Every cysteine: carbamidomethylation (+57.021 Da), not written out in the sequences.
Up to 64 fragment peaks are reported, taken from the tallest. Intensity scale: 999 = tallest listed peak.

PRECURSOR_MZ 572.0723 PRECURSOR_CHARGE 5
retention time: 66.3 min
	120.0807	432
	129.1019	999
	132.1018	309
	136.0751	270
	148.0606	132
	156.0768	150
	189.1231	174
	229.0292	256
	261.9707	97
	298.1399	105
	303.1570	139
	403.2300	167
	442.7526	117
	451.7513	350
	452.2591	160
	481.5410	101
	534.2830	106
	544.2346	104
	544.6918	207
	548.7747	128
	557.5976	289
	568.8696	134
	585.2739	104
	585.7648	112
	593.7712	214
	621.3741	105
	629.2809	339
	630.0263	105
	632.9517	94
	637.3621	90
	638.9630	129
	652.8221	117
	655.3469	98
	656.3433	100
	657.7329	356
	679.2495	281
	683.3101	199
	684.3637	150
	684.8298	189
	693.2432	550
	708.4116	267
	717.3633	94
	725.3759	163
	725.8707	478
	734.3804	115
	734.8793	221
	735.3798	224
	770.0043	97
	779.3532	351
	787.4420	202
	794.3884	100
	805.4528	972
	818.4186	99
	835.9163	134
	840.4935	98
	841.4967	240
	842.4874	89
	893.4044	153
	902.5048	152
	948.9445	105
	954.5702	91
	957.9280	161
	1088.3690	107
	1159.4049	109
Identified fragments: imm(F) (120.0807), imm(Y) (136.0751), y7^2 (544.2346), y13^3 (557.5976), b10-NH3^2 (585.2739), b10^2 (593.7712), y9^2 (629.2809), y15^3 (638.9630), y10-NH3^2 (684.8298), y18^3 (770.0043), y12^2 (779.3532), b15^2 (835.9163), y14^2 (893.4044), y15-H2O^2 (948.9445), y15^2 (957.9280)
Rank 1: KIVHAFDMEDLGDKAVYCRCWRS
Confidence in the match: very likely, 90%
Mods: only the fixed ones
Calculated monoisotopic mass: 2855.3306 Da
Mass error: -1.9 ppm
Explained intensity: 23%
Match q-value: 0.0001
Measured neutral mass: 2855.325 Da

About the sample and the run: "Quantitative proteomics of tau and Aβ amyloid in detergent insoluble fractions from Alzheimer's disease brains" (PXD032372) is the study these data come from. Origin (species): Homo sapiens. Sample conditions: material: frontal cortex; clinical group: Alzheimer's disease. Protease used: Lys-N. The fragmentation method was HCD, and the measurements were made on Orbitrap Eclipse.